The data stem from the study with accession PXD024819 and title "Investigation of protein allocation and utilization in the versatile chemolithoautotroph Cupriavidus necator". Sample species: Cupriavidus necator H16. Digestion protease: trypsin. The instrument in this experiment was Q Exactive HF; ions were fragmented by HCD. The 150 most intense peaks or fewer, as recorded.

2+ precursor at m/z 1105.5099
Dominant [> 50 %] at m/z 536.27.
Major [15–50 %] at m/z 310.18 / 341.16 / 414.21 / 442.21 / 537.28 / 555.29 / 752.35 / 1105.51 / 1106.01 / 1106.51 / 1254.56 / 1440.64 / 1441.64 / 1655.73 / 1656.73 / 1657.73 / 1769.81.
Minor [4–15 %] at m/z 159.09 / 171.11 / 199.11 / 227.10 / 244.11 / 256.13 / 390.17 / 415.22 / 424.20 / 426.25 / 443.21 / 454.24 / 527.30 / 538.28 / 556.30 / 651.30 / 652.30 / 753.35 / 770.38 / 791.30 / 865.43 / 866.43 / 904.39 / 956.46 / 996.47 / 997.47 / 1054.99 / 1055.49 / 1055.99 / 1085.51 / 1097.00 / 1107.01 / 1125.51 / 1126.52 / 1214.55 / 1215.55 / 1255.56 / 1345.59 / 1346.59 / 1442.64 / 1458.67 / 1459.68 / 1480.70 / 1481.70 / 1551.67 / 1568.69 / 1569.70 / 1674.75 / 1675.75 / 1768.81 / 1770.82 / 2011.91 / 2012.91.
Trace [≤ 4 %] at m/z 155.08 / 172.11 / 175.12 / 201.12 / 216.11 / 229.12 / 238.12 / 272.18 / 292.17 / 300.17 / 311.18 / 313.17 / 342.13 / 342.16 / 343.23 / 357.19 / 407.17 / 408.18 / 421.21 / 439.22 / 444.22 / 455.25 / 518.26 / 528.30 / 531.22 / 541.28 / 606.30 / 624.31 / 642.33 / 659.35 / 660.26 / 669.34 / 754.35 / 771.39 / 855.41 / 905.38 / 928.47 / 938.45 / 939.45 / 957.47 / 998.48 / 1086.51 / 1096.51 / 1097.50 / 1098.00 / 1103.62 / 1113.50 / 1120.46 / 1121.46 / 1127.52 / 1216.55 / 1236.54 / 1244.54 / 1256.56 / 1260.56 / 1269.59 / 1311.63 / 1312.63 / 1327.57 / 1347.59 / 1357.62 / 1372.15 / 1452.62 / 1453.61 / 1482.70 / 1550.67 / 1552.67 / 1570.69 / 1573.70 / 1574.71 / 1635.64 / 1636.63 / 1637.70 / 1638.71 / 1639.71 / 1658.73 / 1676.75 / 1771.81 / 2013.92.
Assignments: 310.18 (y2+), 439.22 (y3+), 536.27 (y4+), 651.30 (y5+), 752.35 (y6+), 865.43 (y7+), 996.47 (y8+), 1125.51 (y9+), 1254.56 (y10+), 1440.64 (y11+), 1568.69 (y12+), 1655.73 (y13+), 1768.81 (y14+), 2011.91 (y16+), 1054.99 (y17++), 199.11 (b2+), 256.13 (b3+), 442.21 (b4+), 555.29 (b5+), 642.33 (b6+), 770.38 (b7+), 956.46 (b8+), 1085.51 (b9+), 1214.55 (b10+), 1345.59 (b11+), 1458.67 (b12+), 1674.75 (b14+), 292.17 (y2-H2O+), 421.21 (y3-H2O+), 518.26 (y4-H2O+), 1236.54 (y10-H2O+), 1550.67 (y12-H2O+), 1551.67 (y12-NH3+), 1637.70 (y13-H2O+), 1638.71 (y13-NH3+), 238.12 (b3-H2O+), 424.20 (b4-H2O+), 624.31 (b6-H2O+), 938.45 (b8-H2O+), 1327.57 (b11-H2O+), 171.11 (a2+), 414.21 (a4+), 527.30 (a5+), 928.47 (a8+), 1096.51 (precursor-H2O++), 1097.00 (precursor-NH3++), 1105.51 (precursor++), 155.08 (int. PG), 201.12 (int. IS), 216.11 (int. GW-CO), 227.10 (int. PE), 244.11 (int. GW), 272.18 (int. WI-CO), 300.17 (int. WI), 341.16 (int. PGW), 342.13 (int. DPE), 357.19 (int. GWI), 390.17 (int. PEY), 444.22 (int. GWIS), 454.24 (int. PGWI), 531.22 (int. SQWE), 541.28 (int. PGWIS), 669.34 (int. PGWISQ), 159.09 (Imm-W), 311.18 (y2+ iso1), 342.16 (int. PGW iso1), 415.22 (a4+ iso1), 443.21 (b4+ iso1), 455.25 (int. PGWI iso1), 528.30 (a5+ iso1), 537.28 (y4+ iso1), 538.28 (y4+ iso2), 556.30 (b5+ iso1), 652.30 (y5+ iso1), 753.35 (y6+ iso1), 754.35 (y6+ iso2), 771.39 (b7+ iso1), 866.43 (y7+ iso1), 939.45 (b8-H2O+ iso1), 957.47 (b8+ iso1), 997.47 (y8+ iso1), 998.48 (y8+ iso2), 1055.49 (y17++ iso1), 1055.99 (y17++ iso2), 1086.51 (b9+ iso1), 1097.50 (precursor-NH3++ iso1), 1098.00 (precursor-NH3++ iso2), 1106.01 (precursor++ iso1), 1106.51 (precursor++ iso2), 1107.01 (precursor++ iso3), 1126.52 (y9+ iso1), 1127.52 (y9+ iso2), 1215.55 (b10+ iso1), 1216.55 (b10+ iso2), 1255.56 (y10+ iso1), 1256.56 (y10+ iso2), 1346.59 (b11+ iso1), 1347.59 (b11+ iso2), 1441.64 (y11+ iso1), 1442.64 (y11+ iso2), 1459.68 (b12+ iso1), 1552.67 (y12-NH3+ iso1), 1569.70 (y12+ iso1), 1570.69 (y12+ iso2), 1639.71 (y13-NH3+ iso1), 1656.73 (y13+ iso1), 1657.73 (y13+ iso2), 1658.73 (y13+ iso3), 1675.75 (b14+ iso1), 1676.75 (b14+ iso2), 1769.81 (y14+ iso1), 1770.82 (y14+ iso2), 1771.81 (y14+ iso3), 2012.91 (y16+ iso1), 2013.92 (y16+ iso2)
Likeliest peptide: TPGWISQWEEMITDPEYK (firm, 99%)
Modifications: none | Elemental formula: C101H144N22O32S | Theoretical neutral mass: 2209.0038 Da | Bond coverage: 16 of 17 | From protein: Citrate synthase (cisY, Q0K8G2) | Position in protein: 394-411 | Measured neutral mass: 2209.005 Da